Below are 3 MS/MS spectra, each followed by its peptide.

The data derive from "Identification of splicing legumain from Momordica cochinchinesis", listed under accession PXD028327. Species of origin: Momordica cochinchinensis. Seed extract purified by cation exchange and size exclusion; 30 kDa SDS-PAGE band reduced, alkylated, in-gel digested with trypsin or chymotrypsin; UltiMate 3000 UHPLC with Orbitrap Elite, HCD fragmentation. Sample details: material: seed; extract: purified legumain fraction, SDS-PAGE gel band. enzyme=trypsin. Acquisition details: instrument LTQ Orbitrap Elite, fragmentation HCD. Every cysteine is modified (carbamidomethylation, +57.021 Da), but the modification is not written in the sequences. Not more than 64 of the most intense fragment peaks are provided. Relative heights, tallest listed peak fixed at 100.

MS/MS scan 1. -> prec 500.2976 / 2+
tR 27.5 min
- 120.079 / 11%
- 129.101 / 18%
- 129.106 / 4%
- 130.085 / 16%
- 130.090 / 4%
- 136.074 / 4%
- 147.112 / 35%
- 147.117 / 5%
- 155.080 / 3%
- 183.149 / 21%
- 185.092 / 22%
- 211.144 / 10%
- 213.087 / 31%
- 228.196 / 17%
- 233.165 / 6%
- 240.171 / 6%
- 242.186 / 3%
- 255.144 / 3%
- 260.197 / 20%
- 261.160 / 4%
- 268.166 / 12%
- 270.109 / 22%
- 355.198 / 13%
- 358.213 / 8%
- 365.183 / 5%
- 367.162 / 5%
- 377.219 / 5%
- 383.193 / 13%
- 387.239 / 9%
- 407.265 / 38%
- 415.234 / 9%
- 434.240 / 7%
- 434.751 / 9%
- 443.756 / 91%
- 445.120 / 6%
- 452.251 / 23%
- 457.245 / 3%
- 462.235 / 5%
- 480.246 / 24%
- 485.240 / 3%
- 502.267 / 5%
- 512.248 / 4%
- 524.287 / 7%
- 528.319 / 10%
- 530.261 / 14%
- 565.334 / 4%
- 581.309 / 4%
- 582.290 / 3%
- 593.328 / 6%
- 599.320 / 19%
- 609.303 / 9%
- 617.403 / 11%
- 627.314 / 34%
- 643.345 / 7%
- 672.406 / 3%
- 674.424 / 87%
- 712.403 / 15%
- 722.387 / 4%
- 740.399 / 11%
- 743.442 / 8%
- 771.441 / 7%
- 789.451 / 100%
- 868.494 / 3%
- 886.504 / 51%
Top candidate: LPDGPIFLK, high
Elemental formula: C49H78N10O12
Explained intensity: 83%
From protein: Probable serine protease EDA2 (LOC111008474, A0A6J1C577)
Residues the ladder does not order: none
Fragment annotation: 147.112: y1 +K | 260.197: y2 +L | 407.265: y3 +F | 617.403: y5 +PI | 674.424: y6 +G | 789.451: y7 +D | 886.504: y8 +P | 443.756: y8++ | 211.144: b2 +LP | 383.193: b4 +DG | 480.246: b5 +P | 593.328: b6 +I | 740.399: b7 +F | 129.101: y1-H2O | 130.085: y1-NH3 | 242.186: y2-H2O | 771.441: y7-H2O | 868.494: y8-H2O | 434.751: y8-H2O++ | 365.183: b4-H2O | 462.235: b5-H2O | 722.387: b7-H2O | 183.149: a2 | 355.198: a4 | 452.251: a5 | 565.334: a6 | 712.403: a7 | 155.080: int. GP | 185.092: int. PD-CO | 213.087: int. PD | 233.165: int. IF-CO | 261.160: int. IF | 268.166: int. GPI | 270.109: int. PDG | 358.213: int. PIF | 367.162: int. PDGP | 415.234: int. GPIF | 627.314: int. PDGPIF | 120.079: imm(F)

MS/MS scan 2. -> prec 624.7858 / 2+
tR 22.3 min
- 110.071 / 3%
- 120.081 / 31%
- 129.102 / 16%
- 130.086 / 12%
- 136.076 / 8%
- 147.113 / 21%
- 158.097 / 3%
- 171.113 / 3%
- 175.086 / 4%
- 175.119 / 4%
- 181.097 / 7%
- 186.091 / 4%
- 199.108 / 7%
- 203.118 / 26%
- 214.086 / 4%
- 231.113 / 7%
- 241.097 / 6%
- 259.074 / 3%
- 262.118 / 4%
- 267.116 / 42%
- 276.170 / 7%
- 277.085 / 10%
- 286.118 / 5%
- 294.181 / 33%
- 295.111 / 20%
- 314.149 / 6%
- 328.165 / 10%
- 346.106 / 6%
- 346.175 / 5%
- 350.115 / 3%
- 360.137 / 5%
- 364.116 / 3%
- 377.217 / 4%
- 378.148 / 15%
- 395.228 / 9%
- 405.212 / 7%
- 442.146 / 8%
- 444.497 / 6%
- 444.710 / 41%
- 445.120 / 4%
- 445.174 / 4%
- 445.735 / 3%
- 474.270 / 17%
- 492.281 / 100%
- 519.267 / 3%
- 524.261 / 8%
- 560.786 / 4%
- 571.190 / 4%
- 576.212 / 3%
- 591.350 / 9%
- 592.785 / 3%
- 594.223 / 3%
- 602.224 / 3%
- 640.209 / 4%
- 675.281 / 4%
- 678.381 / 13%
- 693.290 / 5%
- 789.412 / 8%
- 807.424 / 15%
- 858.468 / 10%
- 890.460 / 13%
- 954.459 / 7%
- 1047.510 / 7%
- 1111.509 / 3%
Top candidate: M(ox)FM(ox)ESVPTFK, high
Elemental formula: C56H85N11O17S2
Explained intensity: 71%
From protein: Ferredoxin--NADP reductase, chloroplastic (LOC111015760, A0A6J1D007)
Residues the ladder does not order: M1-F2
Fragment annotation: 147.113: y1 +K | 294.181: y2 +F | 395.228: y3 +T | 492.281: y4 +P | 591.350: y5 +V | 678.381: y6 +S | 807.424: y7 +E | 954.459: y8 +M(ox) | 295.111: b2 +M(ox)F | 442.146: b3 +M(ox) | 571.190: b4 +E | 129.102: y1-H2O | 130.086: y1-NH3 | 276.170: y2-H2O | 377.217: y3-H2O | 474.270: y4-H2O | 789.412: y7-H2O | 890.460: y8-CH4SO | 231.113: b2-CH4SO | 378.148: b3-CH4SO | 594.223: b5-CH4SO | 640.209: b5-H2O | 693.290: b6-CH4SO | 267.116: a2 | 592.785: precursor-CH4SO++ | 171.113: int. PT-CO | 181.097: int. PT-H2O | 199.108: int. PT | 259.074: int. M(ox)E-H2O | 277.085: int. M(ox)E | 328.165: int. PTF-H2O | 346.106: int. M(ox)ES-H2O | 346.175: int. PTF | 364.116: int. M(ox)ES | 120.081: imm(F)

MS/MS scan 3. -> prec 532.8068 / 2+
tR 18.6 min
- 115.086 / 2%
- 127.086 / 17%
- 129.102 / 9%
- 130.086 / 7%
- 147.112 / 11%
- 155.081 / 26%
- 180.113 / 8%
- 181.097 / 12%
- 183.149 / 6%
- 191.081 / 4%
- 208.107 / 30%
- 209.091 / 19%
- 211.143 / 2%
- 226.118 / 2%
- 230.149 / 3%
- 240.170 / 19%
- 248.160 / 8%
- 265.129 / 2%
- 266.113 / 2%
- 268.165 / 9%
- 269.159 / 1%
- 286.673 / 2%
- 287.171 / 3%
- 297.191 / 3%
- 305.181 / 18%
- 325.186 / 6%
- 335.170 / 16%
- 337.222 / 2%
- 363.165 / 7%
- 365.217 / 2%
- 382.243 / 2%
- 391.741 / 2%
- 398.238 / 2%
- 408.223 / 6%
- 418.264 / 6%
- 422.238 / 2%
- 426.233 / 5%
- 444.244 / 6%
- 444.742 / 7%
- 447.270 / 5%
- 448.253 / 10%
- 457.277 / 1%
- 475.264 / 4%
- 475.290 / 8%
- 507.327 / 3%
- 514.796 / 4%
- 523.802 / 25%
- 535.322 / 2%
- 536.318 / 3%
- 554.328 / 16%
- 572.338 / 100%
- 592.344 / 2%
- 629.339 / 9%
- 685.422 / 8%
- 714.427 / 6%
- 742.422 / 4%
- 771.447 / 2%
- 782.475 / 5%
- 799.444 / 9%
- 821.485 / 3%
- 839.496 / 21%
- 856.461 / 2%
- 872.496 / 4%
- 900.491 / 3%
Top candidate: QPGPLPGLGTK, high
Elemental formula: C48H81N13O14
Explained intensity: 77%
From protein: Lactoylglutathione lyase (LOC111012318, A0A6J1CMF4)
Residues the ladder does not order: Q1-P2
Fragment annotation: 147.112: y1 +K | 248.160: y2 +T | 305.181: y3 +G | 418.264: y4 +L | 475.290: y5 +G | 572.338: y6 +P | 286.673: y6++ | 685.422: y7 +L | 782.475: y8 +P | 391.741: y8++ | 839.496: y9 +G | 226.118: b2 +QP | 129.102: y1-H2O | 130.086: y1-NH3 | 230.149: y2-H2O | 287.171: y3-H2O | 457.277: y5-H2O | 554.328: y6-H2O | 821.485: y9-H2O | 208.107: b2-H2O | 209.091: b2-NH3 | 265.129: b3-H2O | 266.113: b3-NH3 | 363.165: b4-NH3 | 475.264: b5-H2O | 629.339: b7-H2O | 742.422: b8-H2O | 799.444: b9-H2O | 900.491: b10-H2O | 523.802: precursor-H2O++ | 127.086: int. PG-CO | 155.081: int. PG | 183.149: int. PL-CO | 211.143: int. PL | 268.165: int. GPL | 325.186: int. PGLG | 365.217: int. PGPL | 426.233: int. PGLGT | 535.322: int. PLPGLG